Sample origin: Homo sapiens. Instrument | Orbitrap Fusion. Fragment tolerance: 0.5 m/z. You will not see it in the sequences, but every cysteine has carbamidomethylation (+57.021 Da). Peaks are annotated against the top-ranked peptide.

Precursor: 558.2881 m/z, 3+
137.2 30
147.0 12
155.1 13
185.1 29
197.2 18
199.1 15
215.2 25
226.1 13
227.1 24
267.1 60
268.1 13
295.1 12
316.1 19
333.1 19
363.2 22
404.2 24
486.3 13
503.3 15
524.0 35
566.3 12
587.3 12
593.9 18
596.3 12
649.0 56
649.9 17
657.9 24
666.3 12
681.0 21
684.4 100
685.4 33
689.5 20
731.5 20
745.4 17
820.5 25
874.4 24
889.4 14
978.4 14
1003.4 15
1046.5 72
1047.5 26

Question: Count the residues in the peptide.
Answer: Length: 14 residues.

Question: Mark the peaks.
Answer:
185.1 → y1
267.1 → a2
295.1 → b2
486.3 → y4
524.0 → y9^2
587.3 → y5
666.3 → y6-H2O
681.0 → y12-H2O^2
684.4 → y6
685.4 → y6 isotope
820.5 → y7
1046.5 → y9
1047.5 → y9 isotope

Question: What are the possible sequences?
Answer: {"FFQGM(+15.99)PEK(+8.01)PTTTVR(+10.01)": 0.99}